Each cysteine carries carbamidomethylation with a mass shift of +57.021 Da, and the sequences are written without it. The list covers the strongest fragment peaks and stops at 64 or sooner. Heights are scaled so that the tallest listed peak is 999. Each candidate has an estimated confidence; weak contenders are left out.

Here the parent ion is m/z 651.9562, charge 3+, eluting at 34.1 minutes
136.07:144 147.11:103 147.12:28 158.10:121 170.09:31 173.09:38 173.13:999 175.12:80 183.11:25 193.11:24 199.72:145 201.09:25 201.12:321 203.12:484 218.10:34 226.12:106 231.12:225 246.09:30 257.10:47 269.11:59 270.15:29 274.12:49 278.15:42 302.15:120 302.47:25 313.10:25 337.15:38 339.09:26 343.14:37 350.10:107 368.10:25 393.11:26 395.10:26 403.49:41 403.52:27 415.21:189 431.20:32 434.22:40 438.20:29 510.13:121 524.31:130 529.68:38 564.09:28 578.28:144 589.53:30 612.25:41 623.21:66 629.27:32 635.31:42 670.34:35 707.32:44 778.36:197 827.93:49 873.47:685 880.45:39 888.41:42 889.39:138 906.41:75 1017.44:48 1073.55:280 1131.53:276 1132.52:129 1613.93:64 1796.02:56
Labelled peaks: 147.11 is y1+ +K; 278.15 is y2+ +M; 415.21 is y3+ +H; 578.28 is y4+ +Y; 707.32 is y5+ +E; 778.36 is y6+ +A; 906.41 is y7+ +Q; 1131.53 is y9+ +PQ; 201.12 is b2+ +TV; 889.39 is y7-NH3+; 1017.44 is y8-NH3+; 183.11 is b2-H2O+; 173.13 is a2+; 173.09 is internal-AE-CO; 201.09 is internal-AE; 226.12 is internal-PQ; 269.11 is internal-HM; 274.12 is internal-LC; 350.10 is internal-SM(ox)D; 395.10 is internal-CSM(ox); 510.13 is internal-CSM(ox)D; 136.07 is Y immonium
Likeliest peptide: TVLCSM(ox)DPQQAEYHMK, probability 0.99
Elemental formula: C81H128N22O28S3 | Calculated monoisotopic mass: 1952.8431 Da | Error: +1.9 ppm | Intensity explained: 48% | Protein match: Hsp90 chaperone protein kinase-targeting subunit (G4LZY4) | Location: 325-340 | Species: Schistosoma mansoni | Measured neutral mass: 1952.847 Da | Order not fixed by the main ion series: T1-V2, L3-D7, P8-Q9

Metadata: The sample comes from Schistosoma mansoni. The sample: material: esophageal fragment; time: adult, 45 days after mouse infection. The protease here was trypsin.